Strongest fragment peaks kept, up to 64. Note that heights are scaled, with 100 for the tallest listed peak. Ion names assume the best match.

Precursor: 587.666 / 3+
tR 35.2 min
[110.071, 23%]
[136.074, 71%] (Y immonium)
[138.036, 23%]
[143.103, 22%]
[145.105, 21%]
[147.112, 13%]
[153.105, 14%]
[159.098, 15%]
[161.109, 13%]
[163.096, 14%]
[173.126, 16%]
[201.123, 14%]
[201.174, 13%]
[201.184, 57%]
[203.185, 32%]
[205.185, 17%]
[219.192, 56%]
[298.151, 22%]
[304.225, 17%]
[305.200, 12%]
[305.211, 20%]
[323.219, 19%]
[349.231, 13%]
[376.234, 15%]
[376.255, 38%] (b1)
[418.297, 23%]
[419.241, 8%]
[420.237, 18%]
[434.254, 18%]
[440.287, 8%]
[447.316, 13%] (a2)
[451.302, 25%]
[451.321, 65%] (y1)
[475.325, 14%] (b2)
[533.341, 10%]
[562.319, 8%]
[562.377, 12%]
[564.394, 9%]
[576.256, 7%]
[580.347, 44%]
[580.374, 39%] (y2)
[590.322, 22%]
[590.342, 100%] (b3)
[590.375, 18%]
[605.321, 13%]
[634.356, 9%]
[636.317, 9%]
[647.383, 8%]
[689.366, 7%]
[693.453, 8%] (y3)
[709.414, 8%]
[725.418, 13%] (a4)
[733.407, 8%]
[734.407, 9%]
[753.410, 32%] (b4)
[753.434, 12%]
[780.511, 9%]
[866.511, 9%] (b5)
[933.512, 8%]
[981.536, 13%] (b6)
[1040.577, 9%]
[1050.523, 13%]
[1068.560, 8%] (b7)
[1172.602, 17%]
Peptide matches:
* (+304.21)-AVDYLN(+0.98)SLEK(+304.21) - 98%
Modifications: an iTRAQ 8-plex tag on the N-terminus, deamidation on N6 and an iTRAQ 8-plex tag on K10 | Formula: C65[13C]14H129N17[15N]2O25 | Monoisotopic mass: 1759.9817 Da | Intensity explained: 33% | Bonds covered: 9 of 9 | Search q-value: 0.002 | Stretches of unproven order: none

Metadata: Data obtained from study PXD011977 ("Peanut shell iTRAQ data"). Organism(s): Arachis hypogaea. Sample conditions: run type: fraction series; material: shell; extract: high-pH reversed-phase peptide fraction; itraq channels: mixed treatment conditions. The digesting enzyme was trypsin. The instrument was TripleTOF 5600.